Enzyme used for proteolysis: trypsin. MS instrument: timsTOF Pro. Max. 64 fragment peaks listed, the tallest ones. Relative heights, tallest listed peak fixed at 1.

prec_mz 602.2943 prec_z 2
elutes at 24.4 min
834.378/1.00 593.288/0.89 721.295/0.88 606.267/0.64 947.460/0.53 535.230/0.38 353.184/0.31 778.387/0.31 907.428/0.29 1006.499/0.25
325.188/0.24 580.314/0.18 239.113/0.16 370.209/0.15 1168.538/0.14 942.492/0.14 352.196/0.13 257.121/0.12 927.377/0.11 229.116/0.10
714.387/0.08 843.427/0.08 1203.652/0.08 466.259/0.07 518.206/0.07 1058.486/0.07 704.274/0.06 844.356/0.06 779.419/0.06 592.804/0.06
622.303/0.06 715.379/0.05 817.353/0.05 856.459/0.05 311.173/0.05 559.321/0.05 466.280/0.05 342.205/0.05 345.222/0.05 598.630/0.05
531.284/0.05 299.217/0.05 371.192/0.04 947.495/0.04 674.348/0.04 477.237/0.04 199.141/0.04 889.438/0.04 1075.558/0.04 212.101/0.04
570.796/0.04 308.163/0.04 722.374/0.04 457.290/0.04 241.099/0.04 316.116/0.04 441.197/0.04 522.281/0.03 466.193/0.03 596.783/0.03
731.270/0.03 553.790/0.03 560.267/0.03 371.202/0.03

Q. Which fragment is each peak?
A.
535.230  y4
606.267  y5 +A
721.295  y6 +D
834.378  y7 +L
947.460  y8 +I
370.209  b3 +QQI
518.206  y4-NH3
704.274  y6-NH3
817.353  y7-NH3
1058.486  y9-NH3
239.113  b2-H2O
352.196  b3-H2O
353.184  b3-NH3
580.314  b5-H2O
593.288  precursor-H2O++
342.205  int(ILD)
371.192  int(LDAA)

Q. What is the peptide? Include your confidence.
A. QQILDAAC(cam)ER (prob. 0.99)
Likely co-fragmented peptide: VVVEGVNM(ox)VSR (2+), giving y5 622.303, y7 778.387, y8 907.428, y9 1006.499